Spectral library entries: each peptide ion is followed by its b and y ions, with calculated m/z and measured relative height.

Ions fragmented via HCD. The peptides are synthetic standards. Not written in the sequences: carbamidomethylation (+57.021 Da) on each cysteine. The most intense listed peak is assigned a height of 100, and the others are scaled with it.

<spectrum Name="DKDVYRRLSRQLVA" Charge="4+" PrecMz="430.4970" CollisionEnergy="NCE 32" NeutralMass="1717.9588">
<masses>189.123 244.129 359.156 421.254 454.277 473.260 492.620 510.955 523.791 535.318 543.978 645.357 680.912 786.483</masses>
<heights>2 2 5 2 44 8 100 8 1 30 3 2 1 1</heights>
<assignment>"y2" "b2" "b3" "y10^3" "y11^3" "b11^3" "y12^3" "b12^3" "b8^2" "y13^3" "b13^3" "b10^2" "y11^2" "y7"</assignment>
</spectrum>

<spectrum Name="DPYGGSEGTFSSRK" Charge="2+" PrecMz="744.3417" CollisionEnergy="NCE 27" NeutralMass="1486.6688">
<masses>213.087 376.150 390.246 433.172 477.278 490.193 528.259 556.770 577.225 624.346 638.302 671.289 686.828 706.268 725.394 782.416 864.337 911.458 998.490 1055.512 1112.533 1275.596</masses>
<heights>8 6 2 4 3 3 2 8 2 4 19 2 100 2 3 11 1 5 6 11 32 11</heights>
<assignment>"b2" "b3" "y3" "b4" "y4" "b5" "y10^2" "y11^2" "b6" "y5" "y12^2" "b13^2" "y13^2" "b7" "y6" "y7" "b9" "y8" "y9" "y10" "y11" "y12"</assignment>
</spectrum>

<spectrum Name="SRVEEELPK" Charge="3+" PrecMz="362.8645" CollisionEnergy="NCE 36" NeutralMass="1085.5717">
<masses>147.113 244.140 244.166 343.209 357.250 472.251 486.292 601.294 730.337</masses>
<heights>46 60 100 20 11 33 2 14 8</heights>
<assignment>"y1" "b2" "y2" "b3" "y3" "b4" "y4" "b5" "b6"</assignment>
</spectrum>

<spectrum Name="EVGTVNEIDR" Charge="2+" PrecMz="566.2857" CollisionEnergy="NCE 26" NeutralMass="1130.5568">
<masses>175.119 229.118 286.140 290.146 373.196 387.187 403.230 423.719 452.230 486.256 501.764 532.273 646.315 729.341 745.384 846.432 903.453</masses>
<heights>7 19 2 12 5 4 14 3 8 1 4 17 100 1 51 10 94</heights>
<assignment>"y1" "b2" "b3" "y2" "y6^2" "b4" "y3" "y7^2" "y8^2" "b5" "y9^2" "y4" "y5" "b7" "y6" "y7" "y8"</assignment>
</spectrum>

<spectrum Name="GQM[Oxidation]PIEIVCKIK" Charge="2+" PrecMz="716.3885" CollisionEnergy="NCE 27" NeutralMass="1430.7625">
<masses>147.113 186.087 260.197 333.123 388.292 430.175 501.804 543.260 548.323 550.331 623.849 647.391 672.302 687.878 760.475 785.386 884.455 889.518 1002.602 1044.485 1099.654 1246.690 1285.664</masses>
<heights>6 33 3 35 3 1 1 3 9 14 52 8 2 2 9 2 2 18 5 2 100 9 2</heights>
<assignment>"y1" "b2" "y2" "b3" "y3" "b4" "y8^2" "b5" "y4" "y9^2" "y10^2" "y5" "b6" "y11^2" "y6" "b7" "b8" "y7" "y8" "b9" "y9" "y10" "b11"</assignment>
</spectrum>

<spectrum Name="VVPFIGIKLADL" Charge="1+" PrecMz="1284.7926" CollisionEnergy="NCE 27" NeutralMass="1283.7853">
<masses>443.265 556.349 559.345 613.371 672.429 726.455 729.451 842.535 854.550 967.634 989.603 1038.671 1086.656 1153.698 1185.724</masses>
<heights>5 11 39 15 6 41 30 12 15 78 2 62 100 53 4</heights>
<assignment>"b4" "b5" "y5" "b6" "y6" "b7" "y7" "y8" "b8" "b9" "y9" "b10" "y10" "b11" "y11"</assignment>
</spectrum>

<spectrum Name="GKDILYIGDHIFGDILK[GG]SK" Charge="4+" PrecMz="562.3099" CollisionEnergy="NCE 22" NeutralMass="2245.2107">
<masses>147.113 186.124 234.145 238.645 295.187 301.151 345.695 351.729 402.237 414.235 476.283 515.596 519.619 527.319 553.291 573.974 589.367 590.986 611.668 613.332 671.698 686.867 687.705 690.382 693.872 702.451 715.377 722.383 730.404 772.891 778.925 803.466 829.433 860.457 885.975 916.999</masses>
<heights>1 3 16 2 18 2 2 6 2 3 67 2 2 9 2 2 44 2 1 2 5 3 1 14 2 3 3 21 3 100 14 3 74 7 11 2</heights>
<assignment>"y1" "b2" "y2" "y3^2" "y4^2" "b3" "b6^2" "y5^2" "b7^2" "b4" "y3" "b14^3" "y13^3" "b5" "b15^3" "y14^3" "y4" "b16^3" "y15^3" "b11^2" "b17^3" "b12^2" "y17^3" "b6" "y11^2" "y5" "b13^2" "y12^2" "y18^3" "b14^2" "y13^2" "b7" "b15^2" "y14^2" "b16^2" "y15^2"</assignment>
</spectrum>

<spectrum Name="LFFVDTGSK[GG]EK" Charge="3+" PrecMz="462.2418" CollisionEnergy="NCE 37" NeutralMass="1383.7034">
<masses>147.113 261.160 276.155 303.166 331.677 408.228 489.249 507.297 518.293 605.325 622.324 662.347 763.394 878.421 977.490 1124.558</masses>
<heights>15 100 28 9 2 32 2 4 51 60 2 68 53 77 23 2</heights>
<assignment>"y1" "b2" "y2" "y4^2" "y5^2" "b3" "y8^2" "b4" "y3" "y4" "b5" "y5" "y6" "y7" "y8" "y9"</assignment>
</spectrum>

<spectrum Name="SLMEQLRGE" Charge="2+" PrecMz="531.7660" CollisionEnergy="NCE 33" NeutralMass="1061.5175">
<masses>148.060 201.123 205.082 332.164 361.183 431.708 461.206 474.267 602.326 731.368 858.450 862.409</masses>
<heights>2 38 2 3 9 4 2 15 42 68 3 100</heights>
<assignment>"y1" "b2" "y2" "b3" "y3" "y7^2" "b4" "y4" "y5" "y6" "b7" "y7"</assignment>
</spectrum>

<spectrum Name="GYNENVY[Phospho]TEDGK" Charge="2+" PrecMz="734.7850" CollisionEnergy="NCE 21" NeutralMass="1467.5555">
<masses>204.134 221.092 319.161 335.135 464.178 549.251 578.221 624.743 677.289 706.274 792.281 891.350 920.319 1005.392 1134.435 1248.478 1265.436</masses>
<heights>13 11 5 16 24 23 6 81 38 6 100 33 5 59 26 12 4</heights>
<assignment>"y2" "b2" "y3" "b3" "b4" "y5" "b5" "y10^2" "b6" "y11^2" "y6" "y7" "b7" "y8" "y9" "y10" "b10"</assignment>
</spectrum>

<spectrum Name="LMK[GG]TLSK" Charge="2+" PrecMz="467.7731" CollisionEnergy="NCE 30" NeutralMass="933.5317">
<masses>147.113 234.145 245.132 345.711 347.229 411.231 448.277 487.270 588.317 690.414 701.401 788.433 821.455</masses>
<heights>36 29 10 3 11 22 25 10 8 100 7 5 73</heights>
<assignment>"y1" "y2" "b2" "y5^2" "y3" "y6^2" "y4" "b3" "b4" "y5" "b5" "b6" "y6"</assignment>
</spectrum>

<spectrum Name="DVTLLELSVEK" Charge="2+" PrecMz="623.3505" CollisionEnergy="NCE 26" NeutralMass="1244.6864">
<masses>147.113 215.103 276.155 316.150 375.224 409.237 429.234 462.256 465.779 516.303 542.318 575.340 671.361 704.383 784.445 817.467 930.551 1031.598</masses>
<heights>5 39 6 36 6 4 15 22 2 10 6 17 6 56 2 100 37 72</heights>
<assignment>"y1" "b2" "y2" "b3" "y3" "y7^2" "b4" "y4" "y8^2" "y9^2" "b5" "y5" "b6" "y6" "b7" "y7" "y8" "y9"</assignment>
</spectrum>